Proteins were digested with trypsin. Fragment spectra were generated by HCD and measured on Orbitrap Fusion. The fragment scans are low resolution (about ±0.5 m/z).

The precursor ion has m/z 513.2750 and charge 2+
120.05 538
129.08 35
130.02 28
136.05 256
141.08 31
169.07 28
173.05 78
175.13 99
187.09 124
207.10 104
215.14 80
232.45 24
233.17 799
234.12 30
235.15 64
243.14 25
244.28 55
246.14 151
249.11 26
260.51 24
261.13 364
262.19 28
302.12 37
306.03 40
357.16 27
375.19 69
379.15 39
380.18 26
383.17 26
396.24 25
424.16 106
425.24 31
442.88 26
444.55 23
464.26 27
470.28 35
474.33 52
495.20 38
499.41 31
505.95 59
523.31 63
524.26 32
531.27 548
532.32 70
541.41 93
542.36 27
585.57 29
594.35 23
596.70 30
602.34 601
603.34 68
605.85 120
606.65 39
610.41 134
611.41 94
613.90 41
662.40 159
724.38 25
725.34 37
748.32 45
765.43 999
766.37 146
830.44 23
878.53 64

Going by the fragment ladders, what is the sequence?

The neutral mass calculated from the precursor m/z 513.2750 and charge 2+ is 1024.535 Da.

The y ions, taken from the C-terminus, build up from water plus a proton (19.018):
y1 175.13: +156.11 = R
y2 246.14: +71.01 = A
y3 375.19: +129.05 = E
y4 474.33: +99.14 = V
y5 531.27: +56.94 = G
y6 602.34: +71.07 = A
y7 765.43: +163.09 = Y
y8 878.53: +113.10 = L/I
MH+ exceeds the last y ion by 147.01, corresponding to F

b series from the N-terminal end, starting value H+ (1.007):
b2 261.13: +260.12 = maybe E + M, or F + L/I, or L/I + M(+15.99), or P + Y; order not shown
b3 424.16: +163.03 = Y
b4 495.20: +71.04 = A

The peptide comes out as FLYAGVEAR, calculated mass 1024.534 Da. These steps cannot tell L from I.

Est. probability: 99%
Peak assignments:
y1: 175.13
y2: 246.14
y3: 375.19
y4: 474.33
y5: 531.27
y6: 602.34
y7: 765.43
y7^2+: 383.17
y8: 878.53
b2: 261.13
b3: 424.16
b4: 495.20
y3-18: 357.16
y7-17: 748.32
b2-18: 243.14
a2: 233.17
a3: 396.24
imm Y: 136.05
b3 isotope: 425.24
y5 isotope: 532.32
y6 isotope: 603.34
y7 isotope: 766.37